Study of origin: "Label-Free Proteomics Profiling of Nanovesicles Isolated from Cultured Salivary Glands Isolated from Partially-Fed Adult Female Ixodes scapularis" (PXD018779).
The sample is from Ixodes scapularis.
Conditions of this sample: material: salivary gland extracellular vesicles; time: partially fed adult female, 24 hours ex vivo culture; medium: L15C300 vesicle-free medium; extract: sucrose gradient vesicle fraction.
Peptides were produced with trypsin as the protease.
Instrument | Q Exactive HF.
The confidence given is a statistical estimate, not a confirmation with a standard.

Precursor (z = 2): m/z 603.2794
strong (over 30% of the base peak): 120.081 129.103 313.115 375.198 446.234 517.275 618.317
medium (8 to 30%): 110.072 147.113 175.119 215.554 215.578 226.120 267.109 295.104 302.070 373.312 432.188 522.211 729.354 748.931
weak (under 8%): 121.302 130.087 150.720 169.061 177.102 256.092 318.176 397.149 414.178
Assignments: 120.081 [F immonium]; 313.115 [b4]; 446.234 [y5]; 129.103 [y1-H2O]; 618.317 [y7]; 375.198 [y4]; 517.275 [y6]; 729.354 [y8-NH3]; 295.104 [b4-H2O]; 147.113 [y1]; 318.176 [y3]; 169.061 [b2]; 256.092 [b3]; 130.087 [y1-NH3]
Top hit: [-17.0265]-QGSGFQTAAGGNK (0.99)
Chemical formula: C50H76N16O19; Bond coverage: 9 of 12; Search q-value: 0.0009; Order taken from the database: Q1-G2, F5-Q6, G11-N12